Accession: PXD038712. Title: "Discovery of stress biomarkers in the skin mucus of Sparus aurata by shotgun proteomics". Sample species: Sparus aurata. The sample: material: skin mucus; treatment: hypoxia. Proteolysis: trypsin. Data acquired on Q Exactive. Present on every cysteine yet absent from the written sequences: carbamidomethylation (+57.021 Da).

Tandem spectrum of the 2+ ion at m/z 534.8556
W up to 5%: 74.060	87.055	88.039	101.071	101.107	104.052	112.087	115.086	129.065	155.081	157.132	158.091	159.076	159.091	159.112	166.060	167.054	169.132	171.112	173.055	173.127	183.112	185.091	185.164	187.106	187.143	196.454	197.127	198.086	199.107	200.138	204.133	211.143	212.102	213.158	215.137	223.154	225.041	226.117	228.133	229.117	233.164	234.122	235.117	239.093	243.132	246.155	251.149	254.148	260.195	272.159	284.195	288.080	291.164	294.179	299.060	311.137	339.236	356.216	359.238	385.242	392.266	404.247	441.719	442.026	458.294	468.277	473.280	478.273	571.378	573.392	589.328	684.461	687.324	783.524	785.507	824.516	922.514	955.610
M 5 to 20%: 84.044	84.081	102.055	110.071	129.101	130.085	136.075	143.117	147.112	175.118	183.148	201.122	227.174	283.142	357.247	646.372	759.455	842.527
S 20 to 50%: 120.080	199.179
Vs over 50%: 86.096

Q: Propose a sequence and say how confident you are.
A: LLGTLLTPLK (firm)

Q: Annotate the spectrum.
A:
| m/z | ion |
|---|---|
| 86.096 | immonium L/I |
| 199.179 | a2 |
| 129.101 | y1-18 |
| 357.247 | y3 |
| 84.081 | immonium K-17 |
| 842.527 | y8 |
| 147.112 | y1 |
| 227.174 | b2 |
| 130.085 | y1-17 |
| 74.060 | immonium T |
| 458.294 | y4 |
| 260.195 | y2 |
| 824.516 | y8-18 |
| 955.610 | y9 |
| 254.148 | int. LGT-18 |
| 571.378 | y5 |
| 684.461 | y6 |
| 272.159 | int. LGT |
| 284.195 | b3 |
| 101.107 | immonium K |
| 785.507 | y7 |
| 385.242 | b4 |
| 339.236 | y3-18 |

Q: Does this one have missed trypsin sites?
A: No missed cleavages.

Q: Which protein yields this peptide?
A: Bifunctional coenzyme A synthase (COASY, A0A671YIP6), residues 330 to 339.

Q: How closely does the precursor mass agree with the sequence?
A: The calculated m/z is 534.8550, so the error is +1.1 ppm.